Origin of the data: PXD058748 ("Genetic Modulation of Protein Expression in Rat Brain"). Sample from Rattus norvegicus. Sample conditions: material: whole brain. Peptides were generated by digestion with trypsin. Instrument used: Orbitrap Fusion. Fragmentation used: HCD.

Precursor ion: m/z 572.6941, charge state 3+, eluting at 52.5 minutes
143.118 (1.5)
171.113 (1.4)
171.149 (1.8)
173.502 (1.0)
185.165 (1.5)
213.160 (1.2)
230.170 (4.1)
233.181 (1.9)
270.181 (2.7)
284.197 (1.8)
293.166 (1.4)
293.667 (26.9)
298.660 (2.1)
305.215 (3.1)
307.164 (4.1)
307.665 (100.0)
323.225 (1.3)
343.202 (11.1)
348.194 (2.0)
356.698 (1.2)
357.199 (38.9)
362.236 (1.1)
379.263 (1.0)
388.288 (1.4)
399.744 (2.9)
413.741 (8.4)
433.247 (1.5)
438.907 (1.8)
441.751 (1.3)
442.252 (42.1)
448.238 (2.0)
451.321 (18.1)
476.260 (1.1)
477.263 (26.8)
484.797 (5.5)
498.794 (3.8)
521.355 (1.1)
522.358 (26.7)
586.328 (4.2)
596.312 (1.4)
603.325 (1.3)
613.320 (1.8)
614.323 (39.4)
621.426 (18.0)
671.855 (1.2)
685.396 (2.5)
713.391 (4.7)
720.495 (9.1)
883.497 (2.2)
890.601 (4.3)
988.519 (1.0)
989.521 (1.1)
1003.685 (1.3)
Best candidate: [TMTpro]-GDHVIGIVVAK[TMTpro] (prob. 0.99)
Matched intensity: 82% | Order not shown by the fragments: none
Peak assignments: int(IG-CO) at 143.12, int(IG) at 171.11, int(VI-CO) at 185.17, int(VI) at 213.16, int(VIG) at 270.18, int(IGI) at 284.20, b3-H2O++ at 298.66, tag ion at 305.22, b3++ at 307.67, b4-H2O++ at 348.19, b4++ at 357.20, b1 at 362.24, b5++ at 413.74, b6-H2O++ at 433.25, b6++ at 442.25, y1 at 451.32, b2 at 477.26, b7++ at 498.79, y2 at 522.36, a3 at 586.33, b3-H2O at 596.31, b3 at 614.32, y3 at 621.43, a4 at 685.40, b4 at 713.39, y4 at 720.50, b6 at 883.50, y6 at 890.60, y7 at 1003.69